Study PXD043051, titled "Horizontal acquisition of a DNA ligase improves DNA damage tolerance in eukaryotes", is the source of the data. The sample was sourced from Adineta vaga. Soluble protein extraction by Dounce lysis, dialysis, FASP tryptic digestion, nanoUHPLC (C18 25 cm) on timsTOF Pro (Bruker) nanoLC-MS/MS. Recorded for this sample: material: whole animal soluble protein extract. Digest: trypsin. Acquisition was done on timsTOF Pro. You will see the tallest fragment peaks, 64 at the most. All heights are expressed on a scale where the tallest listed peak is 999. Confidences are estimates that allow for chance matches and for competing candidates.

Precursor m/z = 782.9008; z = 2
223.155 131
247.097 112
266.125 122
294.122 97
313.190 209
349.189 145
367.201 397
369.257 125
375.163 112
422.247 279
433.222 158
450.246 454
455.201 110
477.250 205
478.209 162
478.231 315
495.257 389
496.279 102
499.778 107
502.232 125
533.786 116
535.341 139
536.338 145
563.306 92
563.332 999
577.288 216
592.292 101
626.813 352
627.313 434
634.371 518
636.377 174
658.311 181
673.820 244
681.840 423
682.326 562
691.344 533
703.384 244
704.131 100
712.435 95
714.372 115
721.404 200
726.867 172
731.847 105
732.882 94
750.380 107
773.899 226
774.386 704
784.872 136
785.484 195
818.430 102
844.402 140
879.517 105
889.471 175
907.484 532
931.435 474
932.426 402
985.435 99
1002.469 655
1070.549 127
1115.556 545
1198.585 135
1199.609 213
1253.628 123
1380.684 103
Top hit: LAQHLASWYQYGK
Match confidence: 99%
Runners-up: none found
Modifications: none; Calculated mass: 1563.7834 Da; Precursor error: +2.3 ppm; Bond coverage: 9 of 12; Order not fixed by the main ion series: L1-A2, Y11-K13
Labelled peaks:
  367.201 y(3)
  495.257 y(4)
  844.402 y(6)
  931.435 y(7)
  1002.469 y(8)
  1115.556 y(9)
  626.813 y(10)(2+)
  1380.684 y(11)
  313.190 b(3)
  450.246 b(4)
  563.332 b(5)
  634.371 b(6)
  721.404 b(7)
  907.484 b(8)
  1070.549 b(9)
  349.189 y(3)-18
  477.250 y(4)-18
  478.231 y(4)-17
  985.435 y(8)-17
  681.840 y(11)-18(2+)
  682.326 y(11)-17(2+)
  433.222 b(4)-17
  703.384 b(7)-18
  889.471 b(8)-18
  535.341 a(5)
  773.899 precursor-18(2+)
  774.386 precursor-17(2+)
  266.125 int QH
  478.209 int WYQ
  627.313 y(10)(2+) 13C